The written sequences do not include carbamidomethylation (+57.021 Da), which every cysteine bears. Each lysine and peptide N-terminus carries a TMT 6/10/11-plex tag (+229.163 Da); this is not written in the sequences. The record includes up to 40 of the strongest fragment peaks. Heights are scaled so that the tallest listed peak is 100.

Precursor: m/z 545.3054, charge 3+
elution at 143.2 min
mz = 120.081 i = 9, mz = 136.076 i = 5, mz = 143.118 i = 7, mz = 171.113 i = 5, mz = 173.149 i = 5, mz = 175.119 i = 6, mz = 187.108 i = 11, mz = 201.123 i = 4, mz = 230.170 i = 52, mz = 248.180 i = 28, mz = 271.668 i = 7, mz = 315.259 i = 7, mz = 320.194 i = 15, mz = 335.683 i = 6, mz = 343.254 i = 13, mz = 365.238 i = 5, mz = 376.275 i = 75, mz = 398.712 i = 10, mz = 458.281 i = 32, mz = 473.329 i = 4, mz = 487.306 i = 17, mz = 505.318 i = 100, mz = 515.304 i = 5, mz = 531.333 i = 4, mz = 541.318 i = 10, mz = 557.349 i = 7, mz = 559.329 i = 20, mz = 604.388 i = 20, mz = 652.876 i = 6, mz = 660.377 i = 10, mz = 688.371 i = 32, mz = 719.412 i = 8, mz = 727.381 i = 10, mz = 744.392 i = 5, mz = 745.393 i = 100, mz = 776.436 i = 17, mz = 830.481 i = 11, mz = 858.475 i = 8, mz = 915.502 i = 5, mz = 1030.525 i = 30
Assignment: LDTEGLGDVEK
Confidence in the match: very high, 99%
Could also be: none
Modifications: only the fixed ones; Monoisotopic mass: 1632.8976 Da; Precursor error: -2.0 ppm; Bond coverage: 10 of 10; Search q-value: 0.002; Specificity: one end was not made by the enzyme; Order not fixed by the main ion series: none
Ions assigned:
143.118 internal-GL-28
171.113 internal-GL
230.170 whole tag
315.259 a1
343.254 b1
376.275 y1
458.281 b2
487.306 y2-18
505.318 y2
531.333 a3
541.318 b3-18
559.329 b3
604.388 y3
660.377 a4
688.371 b4
719.412 y4
727.381 b5-18
745.393 b5
776.436 y5
830.481 a6
858.475 b6
915.502 b7
1030.525 b8

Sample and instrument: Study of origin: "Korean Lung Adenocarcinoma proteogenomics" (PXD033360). The analysed material came from Homo sapiens. Recorded for this sample: material: lung tissue; clinical group: never-smoker lung adenocarcinoma without EGFR or ALK alteration; extract: tryptic peptides, high-pH reversed-phase fraction, global proteome; fraction: 24. The digesting enzyme was trypsin. Fragmentation: HCD; instrument: Q Exactive.